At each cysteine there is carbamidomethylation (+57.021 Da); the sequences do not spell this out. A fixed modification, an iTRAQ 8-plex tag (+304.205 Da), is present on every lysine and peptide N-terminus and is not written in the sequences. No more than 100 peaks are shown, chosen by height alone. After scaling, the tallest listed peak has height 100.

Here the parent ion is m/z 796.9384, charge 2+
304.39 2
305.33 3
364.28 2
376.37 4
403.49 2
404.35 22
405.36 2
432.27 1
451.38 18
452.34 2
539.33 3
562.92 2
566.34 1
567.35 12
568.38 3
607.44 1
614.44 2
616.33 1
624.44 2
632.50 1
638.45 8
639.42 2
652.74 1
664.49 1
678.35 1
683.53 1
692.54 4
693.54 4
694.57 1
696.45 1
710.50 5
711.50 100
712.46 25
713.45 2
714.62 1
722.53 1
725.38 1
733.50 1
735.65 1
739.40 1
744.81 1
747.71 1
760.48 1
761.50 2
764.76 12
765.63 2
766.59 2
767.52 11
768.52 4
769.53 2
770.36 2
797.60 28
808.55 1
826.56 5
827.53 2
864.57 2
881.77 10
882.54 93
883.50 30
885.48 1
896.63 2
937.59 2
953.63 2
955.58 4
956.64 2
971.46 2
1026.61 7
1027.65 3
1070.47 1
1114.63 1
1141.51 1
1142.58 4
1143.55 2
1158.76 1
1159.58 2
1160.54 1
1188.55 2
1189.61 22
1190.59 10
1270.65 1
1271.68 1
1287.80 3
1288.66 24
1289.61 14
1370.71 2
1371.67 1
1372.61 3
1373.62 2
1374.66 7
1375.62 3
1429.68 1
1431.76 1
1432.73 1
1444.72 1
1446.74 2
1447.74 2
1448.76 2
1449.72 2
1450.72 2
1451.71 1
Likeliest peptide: VYAEDPYK (99%)
Modified residues: only the fixed ones; Formula: C60[13C]14H113N15[15N]2O21; Theoretical neutral mass: 1591.8707 Da; Error: -5.3 ppm; Intensity explained: 66%; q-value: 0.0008; From protein: Propionyl-CoA carboxylase alpha chain, mitochondrial (Pcca, P14882); Position in protein: 409-416; Measured neutral mass: 1591.862 Da; Residues the ladder does not order: P6-Y7
Ions assigned:
376.37  a1
404.35  b1
405.36  b1 isotope
451.38  y1
452.34  y1 isotope
539.33  a2
567.35  b2
568.38  b2 isotope
638.45  b3
639.42  b3 isotope
693.54  y3-H2O
694.57  y3-H2O isotope
711.50  y3
712.46  y3 isotope
767.52  b4
768.52  b4 isotope
826.56  y4
827.53  y4 isotope
882.54  b5
883.50  b5 isotope
955.58  y5
956.64  y5 isotope
1026.61  y6
1027.65  y6 isotope
1142.58  b7
1143.55  b7 isotope
1189.61  y7
1190.59  y7 isotope

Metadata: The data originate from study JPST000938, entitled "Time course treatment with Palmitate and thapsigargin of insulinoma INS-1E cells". Source organism: Rattus rattus. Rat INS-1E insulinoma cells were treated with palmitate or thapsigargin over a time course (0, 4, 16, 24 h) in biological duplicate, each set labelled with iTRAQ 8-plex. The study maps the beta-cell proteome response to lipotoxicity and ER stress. Recorded for this sample: material: INS-1E insulinoma cells; strain: INS-1E. The protease used was trypsin. Fragment spectra were generated by CID and measured on LTQ Orbitrap Velos. Fragment masses are of low resolution, good to about 0.5 m/z.